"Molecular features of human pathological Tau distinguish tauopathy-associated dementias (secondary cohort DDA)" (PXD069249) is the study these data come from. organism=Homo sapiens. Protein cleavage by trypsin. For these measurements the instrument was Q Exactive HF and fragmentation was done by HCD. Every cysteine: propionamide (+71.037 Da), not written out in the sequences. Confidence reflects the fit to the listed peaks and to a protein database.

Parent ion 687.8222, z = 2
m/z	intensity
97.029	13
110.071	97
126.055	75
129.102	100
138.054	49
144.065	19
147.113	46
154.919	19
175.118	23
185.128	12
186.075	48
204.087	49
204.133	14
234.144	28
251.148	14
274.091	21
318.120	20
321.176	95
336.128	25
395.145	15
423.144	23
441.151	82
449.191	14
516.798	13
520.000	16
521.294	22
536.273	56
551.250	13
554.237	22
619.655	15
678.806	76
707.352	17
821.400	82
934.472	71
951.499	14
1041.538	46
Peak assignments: 147.113 [y1 +K] | 234.144 [y2 +S] | 321.176 [y3 +S] | 521.294 [y5 +TV] | 707.352 [y7 +AD] | 821.400 [y8 +N] | 934.472 [y9 +L] | 536.273 [y10++ +H] | 441.151 [b3 +ECH] | 554.237 [b4 +L] | 129.102 [y1-H2O] | 423.144 [b3-H2O] | 678.806 [parent-H2O++] | 251.148 [internal HL] | 110.071 [immonium H]
Match: ECHLNADTVSSK - confident
Modifications: only the fixed ones; Formula: C55H91N17O22S; Precursor mass error: +3.9 ppm; Intensity explained: 61%; Backbone bonds with an ion: 8 of 11; Protein: AP-2 complex subunit beta (AP2B1, P63010); Residues: 856-867; Neutral mass: 1373.630 Da